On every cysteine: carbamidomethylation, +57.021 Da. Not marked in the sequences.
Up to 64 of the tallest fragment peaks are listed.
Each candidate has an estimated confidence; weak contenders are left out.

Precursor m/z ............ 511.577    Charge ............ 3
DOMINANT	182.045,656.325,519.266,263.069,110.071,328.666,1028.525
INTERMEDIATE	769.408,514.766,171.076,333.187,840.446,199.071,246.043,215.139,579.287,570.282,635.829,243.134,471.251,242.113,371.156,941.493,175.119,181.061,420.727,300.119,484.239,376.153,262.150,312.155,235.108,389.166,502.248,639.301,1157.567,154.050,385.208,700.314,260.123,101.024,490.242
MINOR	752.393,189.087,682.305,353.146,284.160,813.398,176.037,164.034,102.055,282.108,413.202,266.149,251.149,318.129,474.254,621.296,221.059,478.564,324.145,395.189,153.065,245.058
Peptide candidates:
* DM(+15.99)LESTAIHWASR | 99%
Modifications: oxidation on M2 | Molecular formula: C65H101N19O22S | From protein: Ankyrin repeat domain-containing protein 1 (ANKRD1, Q15327) | Residues: 183-195 | Protein's organism: Homo sapiens
Annotated peaks: 102.055 is Imm-E, 110.071 is Imm-H, 171.076 is int(ST-H2O), 175.119 is y1, 189.087 is int(ST), 199.071 is b2-CH4SO, 215.139 is int(LE-CO), 242.113 is int(STA-H2O), 243.134 is int(LE), 245.058 is b2-H2O, 251.149 is int(IH), 260.123 is int(STA), 262.150 is y2, 263.069 is b2, 300.119 is int(EST-H2O), 312.155 is b3-CH4SO, 318.129 is int(EST), 324.145 is int(HW), 328.666 is y5++, 333.187 is y3, 376.153 is b3, 385.208 is y6++, 389.166 is int(ESTA), 420.727 is y7++, 471.251 is y8++, 490.242 is parent-CH4SO+++, 514.766 is y9++, 519.266 is y4, 570.282 is y10-H2O++, 579.287 is y10++, 635.829 is y11++, 639.301 is y5-NH3, 656.325 is y5, 700.314 is b7-CH4SO, 769.408 is y6, 813.398 is b8-CH4SO, 840.446 is y7, 941.493 is y8, 1028.525 is y9, 1157.567 is y10

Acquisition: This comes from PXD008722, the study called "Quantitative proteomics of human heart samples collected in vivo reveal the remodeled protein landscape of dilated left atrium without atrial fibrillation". The sample under study is from Homo sapiens. Sample conditions: material: right atrium biopsy; clinical group: mitral valve regurgitation; fraction: 9. The digestion used trypsin. Fragmentation by HCD; spectra measured on Q Exactive.